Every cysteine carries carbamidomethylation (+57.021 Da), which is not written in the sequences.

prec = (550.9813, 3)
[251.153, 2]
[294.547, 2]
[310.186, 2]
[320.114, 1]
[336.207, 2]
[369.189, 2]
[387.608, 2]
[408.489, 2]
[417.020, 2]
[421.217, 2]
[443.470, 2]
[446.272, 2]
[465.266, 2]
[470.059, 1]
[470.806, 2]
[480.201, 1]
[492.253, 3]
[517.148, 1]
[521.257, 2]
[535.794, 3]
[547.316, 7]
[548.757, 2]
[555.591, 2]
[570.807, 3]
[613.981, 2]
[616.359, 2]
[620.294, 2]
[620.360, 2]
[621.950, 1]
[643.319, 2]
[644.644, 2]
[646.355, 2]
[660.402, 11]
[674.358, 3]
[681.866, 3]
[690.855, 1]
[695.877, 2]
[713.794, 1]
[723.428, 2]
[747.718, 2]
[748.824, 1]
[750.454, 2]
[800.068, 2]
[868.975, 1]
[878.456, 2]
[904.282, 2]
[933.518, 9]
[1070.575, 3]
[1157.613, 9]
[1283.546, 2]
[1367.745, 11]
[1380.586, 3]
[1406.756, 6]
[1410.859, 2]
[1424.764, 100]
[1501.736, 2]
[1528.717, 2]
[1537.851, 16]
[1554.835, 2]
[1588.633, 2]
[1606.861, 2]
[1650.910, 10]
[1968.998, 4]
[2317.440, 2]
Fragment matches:
446.272: y4
547.316: y5
660.402: y6
933.518: y8
1070.575: y9
535.794: y9^2
1157.613: y10
1367.745: y12
1424.764: y13
1537.851: y14
878.456: b8
1406.756: y13-18
Candidate: LIGPLSHCILTSALR, almost certain, 99%
Modified residues: only the fixed ones
Molecular formula: C73H127N21O20S
Precursor error: -4.0 ppm
Matched intensity: 63%
Cleavages seen: 10 of 14
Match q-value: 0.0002
Protein: Processing of 1, ribonuclease P/MRP family, (S. cerevisiae) (Pop1, Q8K205)
Location: 434-448
Protein's organism: Mus musculus
Stretches of unproven order: P4-L5, S12-R15

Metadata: Organism of origin: Mus musculus. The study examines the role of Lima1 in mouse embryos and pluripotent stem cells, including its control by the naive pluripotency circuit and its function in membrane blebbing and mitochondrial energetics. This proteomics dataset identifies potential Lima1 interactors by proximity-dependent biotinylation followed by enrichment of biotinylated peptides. Proximity-biotinylated lysates (1 mg) digested with LysC/trypsin; biotinylated peptides enriched with anti-biotin antibody beads; C18 Stage tips; nanoElute C18 90 min gradient; timsTOF Pro positive mode PASEF. The sample: treatment: proximity-dependent biotinylation of Lima1 interactors; extract: anti-biotin antibody enrichment of biotinylated peptides. Cleavage enzyme: trypsin. The measurements were made on timsTOF Pro. Multiply charged fragments may be listed at their singly charged m/z, since the data were charge-deconvoluted.